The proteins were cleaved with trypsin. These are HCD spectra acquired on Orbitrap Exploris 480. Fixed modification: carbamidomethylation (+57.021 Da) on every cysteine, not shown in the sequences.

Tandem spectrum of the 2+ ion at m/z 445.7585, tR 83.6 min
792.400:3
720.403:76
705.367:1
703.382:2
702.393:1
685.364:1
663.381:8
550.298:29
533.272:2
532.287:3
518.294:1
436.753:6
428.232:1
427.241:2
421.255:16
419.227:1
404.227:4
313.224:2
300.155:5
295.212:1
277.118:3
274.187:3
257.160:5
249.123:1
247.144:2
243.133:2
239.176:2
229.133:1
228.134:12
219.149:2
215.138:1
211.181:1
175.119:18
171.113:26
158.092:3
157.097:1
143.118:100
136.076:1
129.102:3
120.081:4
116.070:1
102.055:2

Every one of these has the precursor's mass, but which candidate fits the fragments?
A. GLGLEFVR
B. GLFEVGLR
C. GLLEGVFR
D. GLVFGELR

Chosen: A (GLGLEFVR). Matched ions (b and y): 8 for A, 3 for B, 4 for C and 3 for D.

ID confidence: 99%
Annotated peaks: 143.12 [a2] | 720.40 [y6] | 550.30 [y4] | 171.11 [b2] | 175.12 [y1] | 421.26 [y3] | 228.13 [b3] | 663.38 [y5] | 436.75 [p-H2O++] | 300.16 [GLE internal] | 257.16 [y2-NH3] | 120.08 [immonium F] | 404.23 [y3-NH3] | 532.29 [y4-H2O] | 158.09 [y1-NH3] | 274.19 [y2] | 277.12 [EF internal] | 219.15 [FV-CO internal] | 703.38 [y6-NH3] | 102.06 [immonium E] | 533.27 [y4-NH3] | 243.13 [LE internal] | 247.14 [FV internal] | 249.12 [EF-CO internal] | 215.14 [LE-CO internal] | 702.39 [y6-H2O]